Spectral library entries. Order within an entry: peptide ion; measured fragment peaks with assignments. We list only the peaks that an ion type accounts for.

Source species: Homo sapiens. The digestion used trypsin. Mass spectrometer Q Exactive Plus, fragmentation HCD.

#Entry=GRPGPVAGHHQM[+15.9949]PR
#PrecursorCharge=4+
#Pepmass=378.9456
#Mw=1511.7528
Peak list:
mz 110.071 intens 126 <imm(H)>
mz 175.119 intens 111 <y1+>
mz 197.103 intens 111 <b2-NH3+>
mz 214.129 intens 99 <b2+>
mz 233.133 intens 366 <b5++>
mz 255.145 intens 60 <y2-NH3+>
mz 266.124 intens 234 <int. AGH>
mz 272.170 intens 103 <y2+>
mz 310.667 intens 81 <y5-CH4SO++>
mz 311.183 intens 49 <b3+>
mz 340.208 intens 76 <a4+>
mz 342.663 intens 80 <y5++>
mz 368.204 intens 1000 <b4+>
mz 403.184 intens 46 <int. HHQ>
mz 411.195 intens 82 <y6++>
mz 419.208 intens 65 <y3+>
mz 443.223 intens 168 <y8-CH4SO++>
mz 475.224 intens 195 <y8++>
mz 483.269 intens 139 <y4-CH4SO+>
mz 492.763 intens 57 <y9-CH4SO++>
mz 524.760 intens 59 <y9++>
mz 536.332 intens 74 <a6+>
mz 547.264 intens 169 <y4+>
mz 564.328 intens 71 <b6+>
mz 620.325 intens 327 <y5-CH4SO+>
mz 684.325 intens 252 <y5+>
Assignment confidence: 99%

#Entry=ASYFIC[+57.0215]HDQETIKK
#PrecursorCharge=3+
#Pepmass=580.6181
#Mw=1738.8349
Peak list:
mz 110.072 intens 67 <imm(H)>
mz 120.081 intens 126 <imm(F)>
mz 129.102 intens 488 <y1-H2O+>
mz 130.086 intens 67 <y1-NH3+>
mz 131.082 intens 209 <a2+>
mz 136.076 intens 1000 <imm(Y)>
mz 147.113 intens 182 <y1+>
mz 159.077 intens 172 <b2+>
mz 223.107 intens 216 <int. SY-CO>
mz 242.188 intens 64 <int. IK>
mz 251.103 intens 235 <int. SY>
mz 274.124 intens 67 <int. IC[+57.0215]>
mz 275.210 intens 187 <y2+>
mz 283.144 intens 247 <int. YF-CO>
mz 304.132 intens 199 <b3-H2O+>
mz 311.142 intens 165 <int. YF>
mz 489.342 intens 88 <y4+>
mz 499.772 intens 99 <y8++>
mz 570.782 intens 96 <y9-H2O++>
mz 636.323 intens 564 <y10++>
mz 709.858 intens 903 <y11++>
mz 746.446 intens 94 <y6+>
mz 791.386 intens 319 <y12++>
mz 826.411 intens 80 <y13-NH3++>
mz 834.902 intens 247 <y13++>
mz 861.474 intens 145 <y7+>
mz 998.524 intens 280 <y8+>
mz 1158.574 intens 173 <y9+>
Assignment confidence: 99%

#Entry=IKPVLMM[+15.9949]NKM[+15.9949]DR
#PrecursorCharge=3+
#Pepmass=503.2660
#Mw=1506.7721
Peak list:
mz 175.118 intens 112 <y1+>
mz 242.186 intens 150 <b2+>
mz 422.873 intens 148 <y10+++>
mz 447.202 intens 66 <y7-CH4SO++>
mz 479.202 intens 74 <y7++>
mz 535.743 intens 264 <y8++>
mz 553.275 intens 88 <y9-CH4SO++>
mz 585.279 intens 105 <y9++>
mz 601.804 intens 1000 <y10-CH4SO++>
mz 625.295 intens 63 <y10-NH3++>
mz 633.804 intens 969 <y10++>
mz 679.318 intens 57 <y5+>
mz 688.857 intens 101 <y11-H2O++>
mz 762.359 intens 204 <y6-CH4SO+>
mz 826.352 intens 130 <y6+>
mz 893.397 intens 181 <y7-CH4SO+>
mz 957.401 intens 151 <y7+>
mz 1006.481 intens 233 <y8-CH4SO+>
mz 1070.469 intens 127 <y8+>
Assignment confidence: 95%